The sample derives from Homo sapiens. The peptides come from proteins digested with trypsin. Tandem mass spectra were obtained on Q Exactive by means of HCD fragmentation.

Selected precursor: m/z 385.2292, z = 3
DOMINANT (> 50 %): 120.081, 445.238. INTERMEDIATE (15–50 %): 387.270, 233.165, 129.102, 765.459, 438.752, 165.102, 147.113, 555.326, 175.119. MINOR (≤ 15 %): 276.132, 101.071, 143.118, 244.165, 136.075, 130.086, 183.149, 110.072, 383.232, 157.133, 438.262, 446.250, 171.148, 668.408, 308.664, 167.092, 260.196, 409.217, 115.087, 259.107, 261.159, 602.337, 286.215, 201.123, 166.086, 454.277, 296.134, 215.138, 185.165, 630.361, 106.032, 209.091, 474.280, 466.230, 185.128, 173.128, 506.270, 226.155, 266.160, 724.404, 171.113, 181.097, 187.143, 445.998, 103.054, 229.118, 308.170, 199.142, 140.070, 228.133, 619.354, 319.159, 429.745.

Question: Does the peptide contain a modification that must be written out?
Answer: Yes. Mods: carbamidomethylation on H7.

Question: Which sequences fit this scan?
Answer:
* LFQPLTH(cam)LK	90%

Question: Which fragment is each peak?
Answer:
147.11 → y1+
260.20 → y2+
454.28 → y3+
555.33 → y4+
668.41 → y5+
765.46 → y6+
383.23 → y6++
261.16 → b2+
129.10 → y1-H2O+
130.09 → y1-NH3+
438.26 → y7-H2O++
438.75 → y7-NH3++
233.17 → a2+
409.22 → int(LTH(cam))
506.27 → int(PLTH(cam))
619.35 → int(PLTH(cam)L)
101.07 → imm. Q
110.07 → imm. H
120.08 → imm. F

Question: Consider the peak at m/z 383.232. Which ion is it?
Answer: mz=383.232; ion=y6++; description=the last 6 residues (PLTHLK), charge 2+

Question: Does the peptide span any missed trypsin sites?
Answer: Zero missed sites.

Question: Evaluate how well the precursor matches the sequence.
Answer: Error +0.2 ppm vs. calculated m/z 385.2291.